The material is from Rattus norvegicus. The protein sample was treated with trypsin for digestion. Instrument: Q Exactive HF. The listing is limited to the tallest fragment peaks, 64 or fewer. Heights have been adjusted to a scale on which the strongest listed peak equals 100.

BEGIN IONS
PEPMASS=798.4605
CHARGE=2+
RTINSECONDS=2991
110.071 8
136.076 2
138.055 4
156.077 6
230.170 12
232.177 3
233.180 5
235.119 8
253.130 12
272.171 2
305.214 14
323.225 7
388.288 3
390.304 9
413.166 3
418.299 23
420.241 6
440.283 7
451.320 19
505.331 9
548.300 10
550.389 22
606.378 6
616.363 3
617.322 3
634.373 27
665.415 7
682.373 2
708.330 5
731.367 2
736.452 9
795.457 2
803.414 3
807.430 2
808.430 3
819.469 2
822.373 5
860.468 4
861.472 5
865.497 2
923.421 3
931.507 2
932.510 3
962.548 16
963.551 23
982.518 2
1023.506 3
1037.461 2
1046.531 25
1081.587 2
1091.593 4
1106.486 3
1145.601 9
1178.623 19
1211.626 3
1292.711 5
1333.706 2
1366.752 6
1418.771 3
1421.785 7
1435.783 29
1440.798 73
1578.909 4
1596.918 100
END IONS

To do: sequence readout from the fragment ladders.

The neutral mass calculated from the precursor m/z 798.4605 and charge 2+ is 1594.906 Da.

y-ion ladder, read starting at the C-terminus, from H2O plus a proton (19.018):
y1 451.320: +432.302 = K(+304.21)
y2 550.389: +99.069 = V
y3 665.415: +115.026 = D
y4 736.452: +71.037 = A
y5 865.497: +129.045 = E
y6 962.548: +97.051 = P
y7 1091.593: +129.045 = E
y8 1178.623: +87.030 = S
Gap between the last y ion and the whole peptide (MH+): 417.29 = L/I with the terminal +304.21

Here is the b series, read from the N-terminus and starting from a proton (1.007):
b1 418.299: +417.292 = L/I with the terminal +304.21
b2 505.331: +87.032 = S
b3 634.373: +129.042 = E
b5 860.468: +226.095 = a gap that may be E + P (this step gives no order)
b6 931.507: +71.039 = A
b7 1046.531: +115.024 = D
b8 1145.601: +99.070 = V
Gap from the last b ion to MH+ - H2O: 432.30 = K(+304.21)

The match is [+304.2071]-ISEPEADVK[+304.2071] (calculated mass 1594.906 Da). Note that the steps do not separate L from I.

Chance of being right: 0.99
Peak identities:
b3 634.37
b7 1046.53
b1 418.30
y2 550.39
y1 451.32
y8 1178.62
y6 962.55
intact tag 305.21
a1 390.30
b2 505.33
y4 736.45
b8 1145.60
y3 665.42
a3 606.38
b5 860.47
y7 1091.59
b3-18 616.36
PEAD internal 413.17
b6 931.51
y5 865.50